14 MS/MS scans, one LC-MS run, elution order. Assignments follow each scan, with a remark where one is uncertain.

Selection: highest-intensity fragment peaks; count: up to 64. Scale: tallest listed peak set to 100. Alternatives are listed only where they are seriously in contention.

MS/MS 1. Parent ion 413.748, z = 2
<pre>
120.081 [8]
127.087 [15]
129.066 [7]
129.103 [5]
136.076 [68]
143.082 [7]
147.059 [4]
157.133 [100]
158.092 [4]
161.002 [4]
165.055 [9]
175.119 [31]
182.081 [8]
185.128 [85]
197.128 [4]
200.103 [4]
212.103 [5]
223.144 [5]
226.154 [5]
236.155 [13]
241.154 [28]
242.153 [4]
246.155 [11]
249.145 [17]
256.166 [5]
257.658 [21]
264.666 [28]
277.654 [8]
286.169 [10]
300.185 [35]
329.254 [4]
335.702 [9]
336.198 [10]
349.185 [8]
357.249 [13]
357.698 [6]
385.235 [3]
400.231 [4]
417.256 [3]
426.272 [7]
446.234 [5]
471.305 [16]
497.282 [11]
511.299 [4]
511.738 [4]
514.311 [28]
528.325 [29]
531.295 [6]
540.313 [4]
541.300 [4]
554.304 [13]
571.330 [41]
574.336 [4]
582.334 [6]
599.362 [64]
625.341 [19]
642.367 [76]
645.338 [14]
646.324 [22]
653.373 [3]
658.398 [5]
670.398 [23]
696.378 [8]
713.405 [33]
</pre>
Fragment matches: 157.133: a2; 185.128: b2; 642.367: y6; 571.330: y5; 713.405: y7; 175.119: y1; 514.311: y4; 257.658: y4^2; 625.341: y6-NH3; 249.145: y4-NH3^2; 554.304: y5-NH3; 497.282: y4-NH3; 246.155: y2; 286.169: y5^2; 696.378: y7-NH3; 277.654: y5-NH3^2; 143.082: int AA; 129.066: int AG; 256.166: b3; 400.231: y3-NH3; 200.103: int AAG; 158.092: y1-NH3; 417.256: y3
Assignment: LAAGPK[Carbamyl]AR
Confidence in the match: probable, 90%

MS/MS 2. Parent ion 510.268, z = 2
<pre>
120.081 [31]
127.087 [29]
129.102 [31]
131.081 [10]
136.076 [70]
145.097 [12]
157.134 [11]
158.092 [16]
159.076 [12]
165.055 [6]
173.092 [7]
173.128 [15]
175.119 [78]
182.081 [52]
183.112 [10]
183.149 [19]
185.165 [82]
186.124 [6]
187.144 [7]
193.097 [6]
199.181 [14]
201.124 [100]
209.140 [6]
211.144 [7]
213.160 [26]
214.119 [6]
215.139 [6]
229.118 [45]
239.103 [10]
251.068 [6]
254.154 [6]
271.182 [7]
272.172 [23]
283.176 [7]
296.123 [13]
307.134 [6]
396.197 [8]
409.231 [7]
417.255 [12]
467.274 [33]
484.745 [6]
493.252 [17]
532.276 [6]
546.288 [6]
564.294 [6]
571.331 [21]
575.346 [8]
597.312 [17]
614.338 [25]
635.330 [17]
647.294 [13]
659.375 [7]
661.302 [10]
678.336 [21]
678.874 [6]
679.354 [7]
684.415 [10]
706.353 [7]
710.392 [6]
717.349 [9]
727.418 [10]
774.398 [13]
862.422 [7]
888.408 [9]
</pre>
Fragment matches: 201.124: a2; 175.119: y1; 229.118: b2; 614.338: y5-CH4SO; 678.336: y5; 158.092: y1-NH3; 774.398: y6-NH3; 417.255: y3; 727.418: y6-CH4SO; 661.302: y5-NH3; 564.294: y4
Assignment: DLINM[Oxidation]AK[Carbamyl]R
Confidence in the match: probable, 90%

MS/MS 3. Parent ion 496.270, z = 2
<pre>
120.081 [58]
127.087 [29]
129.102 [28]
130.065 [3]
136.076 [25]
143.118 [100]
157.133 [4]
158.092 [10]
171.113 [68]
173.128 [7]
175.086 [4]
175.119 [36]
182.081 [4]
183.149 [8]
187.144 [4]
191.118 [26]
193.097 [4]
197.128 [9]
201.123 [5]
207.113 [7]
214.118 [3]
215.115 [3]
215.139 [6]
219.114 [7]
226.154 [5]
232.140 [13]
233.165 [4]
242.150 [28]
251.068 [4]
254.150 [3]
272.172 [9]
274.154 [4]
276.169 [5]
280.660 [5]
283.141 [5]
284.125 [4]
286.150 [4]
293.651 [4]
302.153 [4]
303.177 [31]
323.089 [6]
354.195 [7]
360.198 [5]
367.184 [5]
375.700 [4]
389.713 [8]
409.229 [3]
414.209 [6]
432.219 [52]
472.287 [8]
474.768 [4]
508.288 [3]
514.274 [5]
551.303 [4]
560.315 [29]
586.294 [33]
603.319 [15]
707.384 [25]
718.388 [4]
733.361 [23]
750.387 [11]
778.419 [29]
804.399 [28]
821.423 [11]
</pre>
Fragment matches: 143.118: a2; 171.113: b2; 120.081: Imm-F; 432.219: y4; 175.119: y1; 586.294: y5-NH3; 303.177: y3; 560.315: b5; 804.399: y7-NH3; 242.150: b3; 191.118: int AF-CO; 733.361: y6-NH3; 603.319: y5; 232.140: y2; 821.423: y7; 750.387: y6; 158.092: y1-NH3; 219.114: int AF; 414.209: y4-H2O; 367.184: y6-NH3^2; 280.660: b5^2; 293.651: y5-NH3^2; 286.150: y3-NH3; 375.700: y6^2; 215.115: y2-NH3
Assignment: GLAFK[Carbamyl]EAGR
Confidence in the match: probable, 85%
Other contenders: other [unlikely, 15%]

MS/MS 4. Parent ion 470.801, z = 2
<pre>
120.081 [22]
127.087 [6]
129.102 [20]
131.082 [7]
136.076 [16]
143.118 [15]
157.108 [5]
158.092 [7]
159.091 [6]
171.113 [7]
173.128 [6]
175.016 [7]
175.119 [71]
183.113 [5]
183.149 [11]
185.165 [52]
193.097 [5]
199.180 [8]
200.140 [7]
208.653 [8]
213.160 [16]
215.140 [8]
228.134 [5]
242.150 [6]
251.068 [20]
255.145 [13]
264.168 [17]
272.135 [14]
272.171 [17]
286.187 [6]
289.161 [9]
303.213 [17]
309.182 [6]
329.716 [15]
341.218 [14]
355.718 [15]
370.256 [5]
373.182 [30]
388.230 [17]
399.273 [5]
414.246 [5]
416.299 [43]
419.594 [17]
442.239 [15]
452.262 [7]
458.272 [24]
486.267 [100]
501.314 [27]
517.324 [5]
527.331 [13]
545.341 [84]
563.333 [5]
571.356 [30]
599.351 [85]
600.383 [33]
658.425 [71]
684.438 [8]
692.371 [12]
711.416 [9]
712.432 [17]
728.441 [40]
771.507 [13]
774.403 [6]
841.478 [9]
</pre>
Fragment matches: 175.119: y1; 185.165: a2; 728.441: y6; 600.383: y5; 501.314: y4; 388.230: y3; 213.160: b2; 272.135: y2-NH3; 341.218: b3; 711.416: y6-NH3; 289.161: y2; 158.092: y1-NH3; 157.108: y1-H2O
Assignment: VIQVIVNR
Confidence in the match: probable, 90%

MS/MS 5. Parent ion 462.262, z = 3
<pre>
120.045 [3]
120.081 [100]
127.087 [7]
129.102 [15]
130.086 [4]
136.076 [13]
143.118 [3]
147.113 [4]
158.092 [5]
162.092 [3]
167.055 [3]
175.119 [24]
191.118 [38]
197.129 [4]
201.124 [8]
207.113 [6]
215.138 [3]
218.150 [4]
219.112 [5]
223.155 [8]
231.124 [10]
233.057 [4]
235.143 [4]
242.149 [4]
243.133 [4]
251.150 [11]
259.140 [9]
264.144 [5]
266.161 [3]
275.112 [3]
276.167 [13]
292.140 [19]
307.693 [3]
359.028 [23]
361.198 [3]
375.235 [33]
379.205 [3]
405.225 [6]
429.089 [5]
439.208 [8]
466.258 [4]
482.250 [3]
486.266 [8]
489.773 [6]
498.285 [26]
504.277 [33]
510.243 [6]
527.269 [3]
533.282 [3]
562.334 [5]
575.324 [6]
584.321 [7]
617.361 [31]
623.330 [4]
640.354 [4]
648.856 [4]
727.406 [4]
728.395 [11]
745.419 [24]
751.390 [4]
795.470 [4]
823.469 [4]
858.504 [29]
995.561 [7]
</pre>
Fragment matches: 120.081: Imm-F; 191.118: a2; 504.277: y4; 375.235: y3; 617.361: y5; 858.504: y7; 498.285: y8^2; 745.419: y6; 175.119: y1; 276.167: y2; 251.150: int HL; 728.395: y6-NH3; 259.140: y2-NH3; 486.266: y4-H2O; 223.155: int HL-CO; 201.124: int VT; 995.561: y8; 575.324: y9-NH3^2; 510.243: b4-NH3; 489.773: y8-NH3^2; 158.092: y1-NH3; 219.112: b2; 648.856: y10-NH3^2; 727.406: y6-H2O; 623.330: b5-NH3; 640.354: b5; 243.133: int LE; 751.390: b6-NH3; 242.149: int LQ; 527.269: b4; 215.138: int LE-CO
Assignment: AFK[Carbamyl]HLQLEVTR
Confidence in the match: possible, 50%
Other contenders: [Carbamyl]-AFKHLQLEVTR [unlikely, 35%]

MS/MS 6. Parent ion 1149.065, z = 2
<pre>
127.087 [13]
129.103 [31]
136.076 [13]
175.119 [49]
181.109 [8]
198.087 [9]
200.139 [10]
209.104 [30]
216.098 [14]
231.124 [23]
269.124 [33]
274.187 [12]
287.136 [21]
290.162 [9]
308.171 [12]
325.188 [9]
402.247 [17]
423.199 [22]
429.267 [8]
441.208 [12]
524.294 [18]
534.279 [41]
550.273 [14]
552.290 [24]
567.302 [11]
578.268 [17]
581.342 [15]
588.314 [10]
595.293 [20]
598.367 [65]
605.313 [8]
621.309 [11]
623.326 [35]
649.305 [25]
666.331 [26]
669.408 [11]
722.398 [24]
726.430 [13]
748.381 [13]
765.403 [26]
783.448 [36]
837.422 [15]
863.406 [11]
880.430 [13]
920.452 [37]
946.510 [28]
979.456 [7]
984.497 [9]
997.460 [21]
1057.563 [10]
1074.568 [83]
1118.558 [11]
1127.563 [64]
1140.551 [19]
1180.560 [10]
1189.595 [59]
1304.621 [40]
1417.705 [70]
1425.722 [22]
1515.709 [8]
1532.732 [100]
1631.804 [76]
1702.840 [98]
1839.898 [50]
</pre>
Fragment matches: 1532.732: y14; 1702.840: y16; 1074.568: y10; 1631.804: y15; 1417.705: y13; 598.367: y5; 1189.595: y11; 1839.898: y17; 175.119: y1; 1304.621: y12; 920.452: y17^2; 783.448: y8; 269.124: b4-H2O; 209.104: int HA; 946.510: y9; 765.403: b8; 666.331: b7; 649.305: b7-NH3; 423.199: int HAVD; 287.136: b4; 595.293: b6; 1140.551: parent-NH3^2; 578.268: b6-NH3; 402.247: y3; 581.342: y5-NH3; 216.098: b3; 880.430: b9; 726.430: y7; 136.076: Imm-Y; 748.381: b8-NH3; 274.187: y2; 441.208: b5-NH3; 308.171: int HAV; 567.302: a6; 863.406: b9-NH3; 669.408: y6; 325.188: int PVQ; 198.087: b3-H2O; 1515.709: y14-NH3; 181.109: int HA-CO
Assignment: GASAK[Carbamyl]HAVDLDDQYGGAPVQVR
Confidence in the match: probable, 90%

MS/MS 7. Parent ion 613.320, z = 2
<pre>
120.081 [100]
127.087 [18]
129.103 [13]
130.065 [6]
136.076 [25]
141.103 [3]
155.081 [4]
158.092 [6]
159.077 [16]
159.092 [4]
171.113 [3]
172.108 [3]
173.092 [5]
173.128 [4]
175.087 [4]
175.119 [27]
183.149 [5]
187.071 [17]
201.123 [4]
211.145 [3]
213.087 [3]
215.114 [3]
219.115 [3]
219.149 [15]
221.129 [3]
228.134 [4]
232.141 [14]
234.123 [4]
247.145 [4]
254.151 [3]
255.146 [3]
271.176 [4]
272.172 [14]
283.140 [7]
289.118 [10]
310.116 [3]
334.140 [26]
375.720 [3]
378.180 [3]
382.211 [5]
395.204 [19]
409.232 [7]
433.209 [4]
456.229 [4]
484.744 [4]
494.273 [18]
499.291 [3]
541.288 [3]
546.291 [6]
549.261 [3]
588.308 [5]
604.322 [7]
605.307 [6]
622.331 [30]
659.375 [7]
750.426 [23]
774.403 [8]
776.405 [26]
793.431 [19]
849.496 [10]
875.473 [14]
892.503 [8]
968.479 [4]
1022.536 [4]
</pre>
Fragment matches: 120.081: Imm-F; 622.331: y5; 175.119: y1; 334.140: b3; 776.405: y6-NH3; 136.076: Imm-Y; 793.431: y6; 395.204: y3; 494.273: y4; 187.071: b2; 159.077: a2; 219.149: int FV-CO; 875.473: y7-NH3; 232.141: y2; 892.503: y7; 158.092: y1-NH3; 605.307: y5-NH3; 271.176: int VK[Carbamyl]; 228.134: int QV; 247.145: int FV; 1022.536: y8-NH3; 433.209: b4; 215.114: y2-NH3; 378.180: y3-NH3; 219.115: int AF
Assignment: DAFVK[Carbamyl]QVYGR
Confidence in the match: probable, 90%

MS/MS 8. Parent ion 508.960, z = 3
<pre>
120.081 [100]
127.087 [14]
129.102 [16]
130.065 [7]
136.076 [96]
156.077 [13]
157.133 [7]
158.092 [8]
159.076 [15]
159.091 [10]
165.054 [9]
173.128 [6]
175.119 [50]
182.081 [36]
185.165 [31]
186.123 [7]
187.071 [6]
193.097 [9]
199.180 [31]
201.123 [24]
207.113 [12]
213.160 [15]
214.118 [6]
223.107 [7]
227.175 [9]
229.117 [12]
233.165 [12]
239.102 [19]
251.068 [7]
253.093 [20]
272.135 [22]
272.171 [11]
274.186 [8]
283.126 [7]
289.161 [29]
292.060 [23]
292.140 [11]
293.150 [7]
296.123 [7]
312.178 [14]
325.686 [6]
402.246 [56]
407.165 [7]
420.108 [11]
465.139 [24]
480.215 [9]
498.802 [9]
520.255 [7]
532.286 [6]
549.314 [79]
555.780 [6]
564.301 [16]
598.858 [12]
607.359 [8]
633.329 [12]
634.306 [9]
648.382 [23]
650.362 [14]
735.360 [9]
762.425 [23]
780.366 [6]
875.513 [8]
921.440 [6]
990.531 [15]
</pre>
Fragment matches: 120.081: Imm-F; 549.314: y4; 402.246: y3; 175.119: y1; 199.180: a2; 289.161: y2; 201.123: int DI-CO; 648.382: y5; 762.425: y6; 272.135: y2-NH3; 253.093: int HD; 564.301: y9^2; 990.531: y8; 650.362: b5; 229.117: int DI; 633.329: b5-NH3; 227.175: b2; 158.092: y1-NH3; 875.513: y7; 186.123: int NV-CO; 532.286: y4-NH3; 325.686: b5^2; 214.118: int NV
Assignment: ILK[Carbamyl]HDINVFINR
Confidence in the match: probable, 85%
Other contenders: other [unlikely, 15%]

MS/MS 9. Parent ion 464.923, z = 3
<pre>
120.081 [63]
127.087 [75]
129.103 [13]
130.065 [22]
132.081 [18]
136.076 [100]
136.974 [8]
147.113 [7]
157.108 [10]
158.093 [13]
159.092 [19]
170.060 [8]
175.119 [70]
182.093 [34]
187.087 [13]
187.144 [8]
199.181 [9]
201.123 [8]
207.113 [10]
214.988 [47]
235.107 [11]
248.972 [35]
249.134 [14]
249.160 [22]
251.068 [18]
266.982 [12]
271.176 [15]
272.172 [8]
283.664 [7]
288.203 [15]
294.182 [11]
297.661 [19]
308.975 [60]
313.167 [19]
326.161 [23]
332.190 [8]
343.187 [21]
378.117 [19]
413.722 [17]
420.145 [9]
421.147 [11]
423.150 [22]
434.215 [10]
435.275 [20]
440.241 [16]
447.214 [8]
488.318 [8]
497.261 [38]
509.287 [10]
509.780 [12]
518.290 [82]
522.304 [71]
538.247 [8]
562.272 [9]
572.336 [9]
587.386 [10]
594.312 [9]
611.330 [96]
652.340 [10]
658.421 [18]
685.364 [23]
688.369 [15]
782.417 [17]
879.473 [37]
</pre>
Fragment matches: 136.076: Imm-Y; 518.290: y8^2; 522.304: y4; 175.119: y1; 120.081: Imm-F; 497.261: b3-NH3; 879.473: y7; 685.364: y5; 343.187: y5^2; 435.275: y3; 159.092: Imm-W; 297.661: b4-NH3^2; 782.417: y6; 440.241: y7^2; 288.203: y2; 271.176: y2-NH3; 249.134: b3-NH3^2; 158.093: y1-NH3; 509.780: y8-NH3^2; 235.107: int SF; 157.108: y1-H2O; 207.113: int SF-CO; 509.287: y8-H2O^2; 594.312: b4-NH3
Assignment: K[Carbamyl]WRPPYSFLR
Confidence in the match: probable, 85%
Other contenders: other [unlikely, 15%]

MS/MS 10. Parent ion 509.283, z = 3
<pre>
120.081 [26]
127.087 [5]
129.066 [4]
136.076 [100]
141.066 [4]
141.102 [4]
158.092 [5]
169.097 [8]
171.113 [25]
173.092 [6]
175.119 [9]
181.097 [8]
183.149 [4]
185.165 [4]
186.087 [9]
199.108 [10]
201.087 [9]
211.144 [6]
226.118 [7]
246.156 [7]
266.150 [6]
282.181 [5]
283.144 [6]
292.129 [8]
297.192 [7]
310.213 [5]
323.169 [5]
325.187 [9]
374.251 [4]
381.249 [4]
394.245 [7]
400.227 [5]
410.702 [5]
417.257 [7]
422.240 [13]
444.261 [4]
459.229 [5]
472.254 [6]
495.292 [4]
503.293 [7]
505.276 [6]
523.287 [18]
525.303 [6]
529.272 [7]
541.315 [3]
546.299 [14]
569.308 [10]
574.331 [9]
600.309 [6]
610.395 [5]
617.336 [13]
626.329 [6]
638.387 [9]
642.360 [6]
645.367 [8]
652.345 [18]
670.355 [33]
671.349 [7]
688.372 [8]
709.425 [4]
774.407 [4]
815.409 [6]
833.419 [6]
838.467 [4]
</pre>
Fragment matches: 546.299: y4; 617.336: y5; 175.119: y1; 638.387: b7; 688.372: y6; 169.097: b2; 246.156: y2; 529.272: y4-NH3; 417.257: y3; 671.349: y6-NH3; 600.309: y5-NH3; 525.303: b6; 158.092: y1-NH3; 310.213: int PLV; 400.227: y3-NH3; 282.181: b3; 610.395: a7; 141.102: a2; 709.425: b8; 838.467: b9; 381.249: b4
Assignment: APLVSGIAEAAEK[Carbamyl]AR
Confidence in the match: probable, 90%

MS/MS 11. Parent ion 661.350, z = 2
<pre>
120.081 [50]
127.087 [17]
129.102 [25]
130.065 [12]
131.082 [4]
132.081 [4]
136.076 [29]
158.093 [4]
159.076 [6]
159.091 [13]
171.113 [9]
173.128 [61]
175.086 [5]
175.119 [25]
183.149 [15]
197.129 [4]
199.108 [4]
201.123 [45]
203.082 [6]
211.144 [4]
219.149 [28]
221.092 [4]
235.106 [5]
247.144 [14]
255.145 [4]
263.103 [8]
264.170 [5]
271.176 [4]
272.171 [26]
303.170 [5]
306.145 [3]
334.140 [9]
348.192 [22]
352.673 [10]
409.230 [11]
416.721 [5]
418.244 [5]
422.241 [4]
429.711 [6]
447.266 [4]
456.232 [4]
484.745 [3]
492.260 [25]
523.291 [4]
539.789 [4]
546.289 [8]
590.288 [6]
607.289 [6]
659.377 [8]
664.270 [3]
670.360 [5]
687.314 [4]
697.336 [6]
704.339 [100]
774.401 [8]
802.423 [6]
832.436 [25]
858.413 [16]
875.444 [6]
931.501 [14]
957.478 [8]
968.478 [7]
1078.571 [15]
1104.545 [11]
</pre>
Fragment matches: no ion series assigned
Assignment: unknown

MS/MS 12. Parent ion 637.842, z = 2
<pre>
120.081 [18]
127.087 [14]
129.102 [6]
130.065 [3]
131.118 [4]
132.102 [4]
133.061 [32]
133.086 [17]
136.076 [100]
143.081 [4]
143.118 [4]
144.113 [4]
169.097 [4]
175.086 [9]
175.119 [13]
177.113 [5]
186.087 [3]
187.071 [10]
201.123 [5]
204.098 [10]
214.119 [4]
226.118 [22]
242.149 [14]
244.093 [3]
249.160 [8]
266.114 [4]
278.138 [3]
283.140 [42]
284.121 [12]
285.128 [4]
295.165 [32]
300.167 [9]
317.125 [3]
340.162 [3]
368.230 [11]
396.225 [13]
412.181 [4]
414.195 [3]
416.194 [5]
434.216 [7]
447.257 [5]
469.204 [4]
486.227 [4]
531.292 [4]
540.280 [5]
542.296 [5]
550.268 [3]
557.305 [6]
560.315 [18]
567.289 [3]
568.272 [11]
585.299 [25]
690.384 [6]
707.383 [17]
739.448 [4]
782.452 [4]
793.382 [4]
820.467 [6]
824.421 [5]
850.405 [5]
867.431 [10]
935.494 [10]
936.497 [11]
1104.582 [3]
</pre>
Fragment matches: 136.076: Imm-Y; 283.140: b2-NH3; 295.165: y2; 585.299: b5; 226.118: int PQ; 396.225: int PQGL; 568.272: b5-NH3; 867.431: b8; 187.071: int EG; 300.167: b2; 434.216: b8^2; 557.305: a5; 690.384: y6; 447.257: y4-H2O; 850.405: b8-NH3; 144.113: a1; 132.102: y1; 793.382: b7-NH3; 469.204: b4-NH3; 486.227: b4; 412.181: b3-NH3; 186.087: int QG; 414.195: int QEGV; 567.289: b5-H2O
Assignment: K[Carbamyl]QEGVPQGLYI
Confidence in the match: likely, 65%
Other contenders: [Carbamyl]-KQEGVPQGLYI [unlikely, 25%]

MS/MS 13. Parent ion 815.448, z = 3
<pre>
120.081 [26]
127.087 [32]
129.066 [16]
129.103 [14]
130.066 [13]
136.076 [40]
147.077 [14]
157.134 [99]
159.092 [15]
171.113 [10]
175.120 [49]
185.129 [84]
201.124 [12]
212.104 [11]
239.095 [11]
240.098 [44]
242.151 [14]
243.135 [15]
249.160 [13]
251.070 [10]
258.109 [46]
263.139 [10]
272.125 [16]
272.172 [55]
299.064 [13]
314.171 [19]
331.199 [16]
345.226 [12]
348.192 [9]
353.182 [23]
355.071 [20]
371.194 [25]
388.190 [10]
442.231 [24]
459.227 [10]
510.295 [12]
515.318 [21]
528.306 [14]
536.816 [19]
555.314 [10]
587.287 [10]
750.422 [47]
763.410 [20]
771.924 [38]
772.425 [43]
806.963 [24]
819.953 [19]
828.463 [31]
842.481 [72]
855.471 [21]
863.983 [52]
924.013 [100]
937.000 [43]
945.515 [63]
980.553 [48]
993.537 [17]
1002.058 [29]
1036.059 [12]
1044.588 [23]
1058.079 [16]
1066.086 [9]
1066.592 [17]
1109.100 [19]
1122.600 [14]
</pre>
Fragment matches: 157.134: a2; 185.129: b2; 842.481: y7-NH3; 945.515: y17^2; 863.983: y16^2; 175.120: y1; 258.109: int EQ; 240.098: int EQ-H2O; 772.425: y14^2 13C; 937.000: y17-NH3^2; 136.076: Imm-Y; 771.924: y14^2; 828.463: y15^2; 1002.058: y18^2; 371.194: int LEQ; 442.231: b4; 353.182: int LEQ-H2O; 855.471: y16-NH3^2; 763.410: y14-NH3^2; 314.171: b3; 819.953: y15-NH3^2; 536.816: y9^2; 1066.592: y19^2 13C; 993.537: y18-NH3^2; 129.066: int GA; 243.135: int LE; 242.151: int QL; 528.306: y9-NH3^2; 345.226: y3; 555.314: b5; 171.113: int LG; 1066.086: y19^2; 348.192: int LYA
Assignment: ALEQLYALGALNDRGELTK[Carbamyl]LGR
Confidence in the match: unlikely, 30%
Other contenders: other [likely, 70%]

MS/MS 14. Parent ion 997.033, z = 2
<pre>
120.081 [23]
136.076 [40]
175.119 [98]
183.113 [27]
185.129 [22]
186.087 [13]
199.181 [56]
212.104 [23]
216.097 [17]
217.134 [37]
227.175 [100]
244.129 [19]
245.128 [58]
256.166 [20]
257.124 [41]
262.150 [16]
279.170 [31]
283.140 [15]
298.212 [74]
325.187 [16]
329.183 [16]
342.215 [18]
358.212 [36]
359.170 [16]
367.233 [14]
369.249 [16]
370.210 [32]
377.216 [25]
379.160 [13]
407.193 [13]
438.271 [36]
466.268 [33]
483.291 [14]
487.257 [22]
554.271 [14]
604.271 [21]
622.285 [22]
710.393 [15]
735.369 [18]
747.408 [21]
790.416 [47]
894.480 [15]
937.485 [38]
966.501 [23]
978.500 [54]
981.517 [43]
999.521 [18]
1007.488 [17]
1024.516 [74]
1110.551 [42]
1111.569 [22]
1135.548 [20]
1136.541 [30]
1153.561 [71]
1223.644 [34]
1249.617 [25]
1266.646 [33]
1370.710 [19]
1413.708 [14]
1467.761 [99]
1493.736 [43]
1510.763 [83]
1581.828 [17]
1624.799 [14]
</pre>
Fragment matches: 227.175: b2; 175.119: y1; 1510.763: y13; 1024.516: y9; 298.212: b3; 1153.561: y10; 245.128: int PF; 199.181: a2; 790.416: y7; 1493.736: y13-NH3; 257.124: int AAN; 937.485: y8; 217.134: int PF-CO; 358.212: int PFL; 1266.646: y11; 466.268: b5-NH3; 370.210: int LAAN; 1136.541: y10-NH3; 1249.617: y11-NH3; 377.216: y3; 120.081: Imm-F; 212.104: int NP; 487.257: int PFLE; 185.129: int LA; 1135.548: y10-H2O; 256.166: int LAA; 1007.488: y9-NH3; 369.249: b4; 359.170: int NPF; 283.140: int ANP; 710.393: b7-NH3; 483.291: b5; 1413.708: y12; 1624.799: y14; 186.087: int AN
Assignment: ILAANPFLESFGNAK[Carbamyl]TTR
Confidence in the match: probable, 90%

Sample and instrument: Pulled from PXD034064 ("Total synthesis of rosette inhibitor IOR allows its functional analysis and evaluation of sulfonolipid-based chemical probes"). Photoaffinity probe (7.5 µM) labelling with UV crosslinking, then click chemistry to biotin-TAMRA. Streptavidin enrichment with on-bead trypsin/Lys-C digestion, or in-gel digestion. Nano-LC on a 50 cm C18 column, DDA on Q Exactive Plus/HF. Enzyme: trypsin.